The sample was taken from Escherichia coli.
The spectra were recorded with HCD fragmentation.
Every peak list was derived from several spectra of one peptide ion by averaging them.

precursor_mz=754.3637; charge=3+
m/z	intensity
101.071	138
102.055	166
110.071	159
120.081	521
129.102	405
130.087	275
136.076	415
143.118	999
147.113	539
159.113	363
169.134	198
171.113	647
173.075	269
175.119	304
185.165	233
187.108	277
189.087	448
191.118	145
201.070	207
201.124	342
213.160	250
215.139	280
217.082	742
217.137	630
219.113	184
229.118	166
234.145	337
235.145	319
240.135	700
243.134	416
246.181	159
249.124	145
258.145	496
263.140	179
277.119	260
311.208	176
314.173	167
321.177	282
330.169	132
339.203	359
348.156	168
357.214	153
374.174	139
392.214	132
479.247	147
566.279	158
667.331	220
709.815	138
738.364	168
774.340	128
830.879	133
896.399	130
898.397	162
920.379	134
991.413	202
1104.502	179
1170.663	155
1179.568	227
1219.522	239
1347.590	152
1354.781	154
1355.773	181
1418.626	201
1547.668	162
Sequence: GLSVLMLEAQDLAC(+57.02)ATSSASSK with a sodium ion in place of a proton (+21.982 Da); the site is not settled (firm)
Protein: Aerobic glycerol-3-phosphate dehydrogenase (glpD, P13035) | Location: 26-47 | Species: Escherichia coli
Fragment assignments:
- 143.118: a2
- 171.113: b2
- 147.113: y1
- 258.145: b3
- 189.087: int TS
- 243.134: int LE
- 129.102: y1-H2O
- 159.113: int SV-CO
- 339.203: b4-H2O
- 201.124: int LS
- 234.145: y2
- 321.177: y3
- 215.139: int LE-CO
- 187.108: int SV
- 130.087: y1-NH3
- 213.160: int VL
- 1219.522: y12
- 185.165: int VL-CO
- 1179.568: b11
- 667.331: y7
- 1418.626: y14
- 738.364: y8
- 314.173: int LEA
- 102.055: E immonium
- 898.397: y9
- 1547.668: y15
- 566.279: y6
- 357.214: b4
- 1347.590: y13
- 479.247: y5
- 374.174: int MLE
- 709.815: y14²⁺
- 101.071: Q immonium
- 830.879: y16²⁺
- 392.214: y4
- 896.399: y17²⁺
- 774.340: y15²⁺